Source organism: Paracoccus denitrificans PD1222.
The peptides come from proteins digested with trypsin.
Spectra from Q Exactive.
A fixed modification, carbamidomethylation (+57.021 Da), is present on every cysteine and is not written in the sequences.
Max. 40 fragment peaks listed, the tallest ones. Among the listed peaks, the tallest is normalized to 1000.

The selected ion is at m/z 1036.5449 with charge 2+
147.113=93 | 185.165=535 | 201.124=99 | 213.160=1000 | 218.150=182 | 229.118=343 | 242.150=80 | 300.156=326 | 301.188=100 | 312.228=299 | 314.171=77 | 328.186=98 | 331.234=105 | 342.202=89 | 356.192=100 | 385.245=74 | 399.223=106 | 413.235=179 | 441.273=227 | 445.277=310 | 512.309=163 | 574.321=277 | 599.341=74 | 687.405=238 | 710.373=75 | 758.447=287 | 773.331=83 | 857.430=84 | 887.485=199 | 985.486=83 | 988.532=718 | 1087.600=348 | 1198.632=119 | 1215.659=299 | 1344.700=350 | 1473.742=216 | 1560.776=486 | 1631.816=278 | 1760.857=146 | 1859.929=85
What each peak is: 147.113 [y_1+], 218.150 [y_2+], 331.234 [y_3+], 445.277 [y_4+], 574.321 [y_5+], 687.405 [y_6+], 758.447 [y_7+], 887.485 [y_8+], 988.532 [y_9+], 1087.600 [y_10+], 1215.659 [y_11+], 1344.700 [y_12+], 1473.742 [y_13+], 1560.776 [y_14+], 1631.816 [y_15+], 1760.857 [y_16+], 1859.929 [y_17+], 213.160 [b_2+], 312.228 [b_3+], 441.273 [b_4+], 512.309 [b_5+], 599.341 [b_6+], 857.430 [b_8+], 985.486 [b_9+], 201.124 [y_2-NH3+], 1198.632 [y_11-NH3+], 710.373 [b_7-H2O+], 185.165 [a_2+], 229.118 [int. VE], 300.156 [int. VEA], 314.171 [int. EAL], 328.186 [int. VVE], 399.223 [int. VVEA]
Assignment: LVVEASEEQVTEALENLAK - 99%
Precursor error: +3.3 ppm | Intensity explained: 92% | Backbone bonds with an ion: 17 of 18 | Protein match: Trigger factor (tig, A1B0F4) | Location: 131-149 | Taxon: Paracoccus denitrificans | Observed mass: 2071.075 Da | Order not fixed by the main ion series: L1-V2